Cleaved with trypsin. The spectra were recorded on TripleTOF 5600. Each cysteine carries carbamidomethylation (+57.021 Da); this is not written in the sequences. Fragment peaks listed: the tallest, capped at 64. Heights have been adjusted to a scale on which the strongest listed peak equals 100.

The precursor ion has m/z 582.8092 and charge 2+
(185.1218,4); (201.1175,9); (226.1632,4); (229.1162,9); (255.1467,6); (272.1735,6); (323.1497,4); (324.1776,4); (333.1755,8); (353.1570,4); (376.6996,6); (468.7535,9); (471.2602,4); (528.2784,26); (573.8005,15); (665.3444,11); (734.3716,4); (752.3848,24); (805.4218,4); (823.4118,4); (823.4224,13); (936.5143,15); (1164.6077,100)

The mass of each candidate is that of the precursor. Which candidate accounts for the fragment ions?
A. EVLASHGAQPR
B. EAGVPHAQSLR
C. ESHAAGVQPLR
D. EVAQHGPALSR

A: EVLASHGAQPR.

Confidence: 99%
Marked peaks: 1164.6077 (precursor), 528.2784 (y5), 752.3848 (y7), 936.5143 (y9), 573.8005 (precursor-H2O 2+), 665.3444 (y6), 229.1162 (b2), 468.7535 (y9 2+), 333.1755 (y6 2+), 255.1467 (y2-NH3), 272.1735 (y2), 376.6996 (y7 2+), 353.1570 (ASHG internal), 471.2602 (y4), 734.3716 (y7-H2O), 805.4218 (y8-H2O), 823.4118 (y8)